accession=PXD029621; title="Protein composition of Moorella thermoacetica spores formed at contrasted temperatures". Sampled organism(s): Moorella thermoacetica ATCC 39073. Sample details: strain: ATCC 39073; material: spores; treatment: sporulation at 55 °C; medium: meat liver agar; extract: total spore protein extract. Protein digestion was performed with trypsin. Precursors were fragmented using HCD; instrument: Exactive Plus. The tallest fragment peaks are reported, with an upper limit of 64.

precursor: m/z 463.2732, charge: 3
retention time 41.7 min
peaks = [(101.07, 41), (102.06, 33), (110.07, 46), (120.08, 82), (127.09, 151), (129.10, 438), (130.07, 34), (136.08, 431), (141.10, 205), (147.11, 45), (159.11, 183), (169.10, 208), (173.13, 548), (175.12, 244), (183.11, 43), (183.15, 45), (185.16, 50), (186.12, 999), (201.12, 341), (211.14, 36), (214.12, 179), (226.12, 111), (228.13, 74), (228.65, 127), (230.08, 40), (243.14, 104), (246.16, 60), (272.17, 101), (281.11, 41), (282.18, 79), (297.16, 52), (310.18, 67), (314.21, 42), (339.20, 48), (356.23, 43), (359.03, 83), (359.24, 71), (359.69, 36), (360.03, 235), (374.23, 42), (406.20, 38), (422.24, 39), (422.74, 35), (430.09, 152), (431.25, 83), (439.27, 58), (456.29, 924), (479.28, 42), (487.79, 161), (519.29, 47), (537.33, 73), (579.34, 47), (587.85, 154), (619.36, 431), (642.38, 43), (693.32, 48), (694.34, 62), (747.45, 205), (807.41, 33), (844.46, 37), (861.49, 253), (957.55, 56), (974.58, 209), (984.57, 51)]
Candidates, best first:
- NVTVLNKYPLAR	almost certain
Cleavages seen: 10 of 11
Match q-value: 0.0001
Species: Moorella thermoacetica
Precursor neutral mass: 1386.798 Da
What each peak is: 175.12: y_1; 246.16: y_2; 359.24: y_3; 456.29: y_4; 228.65: y_4^2+; 619.36: y_5; 747.45: y_6; 374.23: y_6^2+; 861.49: y_7; 431.25: y_7^2+; 974.58: y_8; 487.79: y_8^2+; 537.33: y_9^2+; 587.85: y_10^2+; 214.12: b_2; 439.27: y_4-NH3; 844.46: y_7-NH3; 422.74: y_7-NH3^2+; 957.55: y_8-NH3; 479.28: y_8-NH3^2+; 579.34: y_10-NH3^2+; 297.16: b_3-H2O; 186.12: a_2; 173.13: VT-CO internal; 183.11: VT-H2O internal; 183.15: PL-CO internal; 201.12: VT internal; 211.14: PL internal; 228.13: LN internal; 243.14: NK internal; 282.18: PLA internal; 314.21: TVL internal; 356.23: LNK internal; 406.20: NKY internal; 519.29: LNKY internal; 136.08: imm. Y